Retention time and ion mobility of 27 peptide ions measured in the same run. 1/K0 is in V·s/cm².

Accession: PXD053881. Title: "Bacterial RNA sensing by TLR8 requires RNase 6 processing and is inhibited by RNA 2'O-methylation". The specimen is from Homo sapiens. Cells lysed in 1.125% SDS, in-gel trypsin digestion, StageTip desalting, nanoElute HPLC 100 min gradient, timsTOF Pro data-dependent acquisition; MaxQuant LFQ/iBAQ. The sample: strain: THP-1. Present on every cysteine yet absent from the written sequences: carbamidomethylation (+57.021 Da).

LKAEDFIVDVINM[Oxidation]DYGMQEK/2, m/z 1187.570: 86.5 min, 1/K0 1.260
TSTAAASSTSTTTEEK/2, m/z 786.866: 6.8 min, 1/K0 1.032
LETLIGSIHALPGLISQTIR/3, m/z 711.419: 88.1 min, 1/K0 0.899
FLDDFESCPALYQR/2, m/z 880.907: 71.7 min, 1/K0 1.076
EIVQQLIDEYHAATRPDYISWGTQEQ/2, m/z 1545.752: 86.2 min, 1/K0 1.466
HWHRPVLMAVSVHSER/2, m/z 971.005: 56.3 min, 1/K0 1.193
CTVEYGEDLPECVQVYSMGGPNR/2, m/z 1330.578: 73.1 min, 1/K0 1.305
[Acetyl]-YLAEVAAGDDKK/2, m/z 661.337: 40.9 min, 1/K0 0.989
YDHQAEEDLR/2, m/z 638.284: 9.6 min, 1/K0 0.926
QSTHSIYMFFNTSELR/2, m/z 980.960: 64.7 min, 1/K0 1.159
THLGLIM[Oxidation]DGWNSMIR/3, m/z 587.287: 71.3 min, 1/K0 0.785
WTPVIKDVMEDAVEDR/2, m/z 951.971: 74.5 min, 1/K0 1.172
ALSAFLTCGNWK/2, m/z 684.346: 70.5 min, 1/K0 0.990
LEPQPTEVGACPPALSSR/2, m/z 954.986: 48.5 min, 1/K0 1.099
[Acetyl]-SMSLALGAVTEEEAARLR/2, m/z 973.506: 52.7 min, 1/K0 1.135
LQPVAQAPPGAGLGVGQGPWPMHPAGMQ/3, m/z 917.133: 78.2 min, 1/K0 0.974
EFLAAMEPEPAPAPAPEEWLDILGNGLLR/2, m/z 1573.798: 95.2 min, 1/K0 1.481
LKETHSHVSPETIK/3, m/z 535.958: 7.2 min, 1/K0 0.890
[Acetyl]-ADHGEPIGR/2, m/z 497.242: 7.5 min, 1/K0 0.835
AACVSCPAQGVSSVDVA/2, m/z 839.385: 49.5 min, 1/K0 1.033
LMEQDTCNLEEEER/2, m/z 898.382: 33.5 min, 1/K0 1.080
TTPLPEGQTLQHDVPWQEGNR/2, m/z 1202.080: 30.6 min, 1/K0 1.270
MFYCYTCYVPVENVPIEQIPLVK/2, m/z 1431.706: 88.6 min, 1/K0 1.385
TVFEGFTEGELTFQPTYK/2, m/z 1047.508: 81.5 min, 1/K0 1.178
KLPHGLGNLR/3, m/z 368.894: 17.4 min, 1/K0 0.770
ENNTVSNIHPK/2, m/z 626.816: 7.8 min, 1/K0 0.942
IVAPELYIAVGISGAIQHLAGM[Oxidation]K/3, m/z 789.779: 94.6 min, 1/K0 1.069